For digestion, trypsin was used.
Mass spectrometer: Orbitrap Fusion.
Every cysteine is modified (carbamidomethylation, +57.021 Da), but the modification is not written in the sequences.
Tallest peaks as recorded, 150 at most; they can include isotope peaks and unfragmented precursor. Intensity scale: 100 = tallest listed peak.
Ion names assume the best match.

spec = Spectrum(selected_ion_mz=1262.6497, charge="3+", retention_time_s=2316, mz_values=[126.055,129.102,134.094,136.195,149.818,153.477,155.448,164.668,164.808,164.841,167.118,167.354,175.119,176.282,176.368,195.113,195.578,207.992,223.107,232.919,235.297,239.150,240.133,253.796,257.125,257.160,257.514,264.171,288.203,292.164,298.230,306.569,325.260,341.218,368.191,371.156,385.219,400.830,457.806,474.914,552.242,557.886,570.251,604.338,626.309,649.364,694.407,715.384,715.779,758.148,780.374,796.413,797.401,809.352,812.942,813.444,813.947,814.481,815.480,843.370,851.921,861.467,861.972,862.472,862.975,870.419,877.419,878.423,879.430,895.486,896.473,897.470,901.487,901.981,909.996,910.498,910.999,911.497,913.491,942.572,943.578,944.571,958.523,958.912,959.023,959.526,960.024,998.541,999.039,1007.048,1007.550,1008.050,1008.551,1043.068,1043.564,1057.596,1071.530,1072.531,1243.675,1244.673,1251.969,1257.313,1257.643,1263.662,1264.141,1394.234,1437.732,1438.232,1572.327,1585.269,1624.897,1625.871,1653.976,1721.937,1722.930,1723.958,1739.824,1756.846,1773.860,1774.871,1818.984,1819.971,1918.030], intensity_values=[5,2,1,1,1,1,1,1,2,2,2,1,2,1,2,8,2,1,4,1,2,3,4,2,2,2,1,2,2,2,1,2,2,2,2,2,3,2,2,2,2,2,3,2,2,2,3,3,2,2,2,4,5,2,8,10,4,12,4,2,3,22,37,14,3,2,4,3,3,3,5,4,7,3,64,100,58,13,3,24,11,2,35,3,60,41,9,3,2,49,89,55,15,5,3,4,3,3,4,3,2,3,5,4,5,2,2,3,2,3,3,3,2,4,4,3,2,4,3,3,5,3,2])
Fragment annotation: 175.119 y1; 288.203 y2; 604.338 y5; 814.481 y7; 942.572 y8; 1057.596 y9; 1243.675 y10; 812.942 y14++; 1721.937 y15; 861.467 y15++; 1818.984 y16; 909.996 y16++; 958.523 y17++; 1007.048 y18++; 257.160 b2; 385.219 b3; 913.491 b8; 851.921 b17++; 1773.860 b18; 901.487 y16-NH3++; 998.541 y18-NH3++; 239.150 b2-H2O; 240.133 b2-NH3; 368.191 b3-NH3; 626.309 b5-H2O; 796.413 b7-H2O; 797.401 b7-NH3; 895.486 b8-H2O; 896.473 b8-NH3; 1756.846 b18-NH3; 167.118 internal PP-CO; 195.113 internal PP; 257.125 internal QQ; 292.164 internal PPP; 371.156 internal GPDT; 813.444 y14++ 13C; 813.947 y14++ 13C2; 815.480 y7 13C; 861.972 y15++ 13C; 862.472 y15++ 13C2; 862.975 y15++ 13C3; 897.470 b8-NH3 13C; 901.981 y16-NH3++ 13C; 910.498 y16++ 13C; 910.999 y16++ 13C2; 911.497 y16++ 13C3; 943.578 y8 13C; 959.023 y17++ 13C; 959.526 y17++ 13C2; 960.024 y17++ 13C3; 999.039 y18-NH3++ 13C; 1007.550 y18++ 13C; 1008.050 y18++ 13C2; 1008.551 y18++ 13C3; 1244.673 y10 13C; 1722.930 y15 13C; 1774.871 b18 13C
Peptide matches:
1. QKQQMGLVSGFGPDTGAAPPPPPVNAWDKPISQTLR | probable
Mods: none
Precursor error: -2.3 ppm
Share of listed intensity explained: 85%
Observed mass: 3784.927 Da
Order taken from the database: Q1-K2, Q4-V8, S9-A17, P23-A26, P30-I31, S32-T34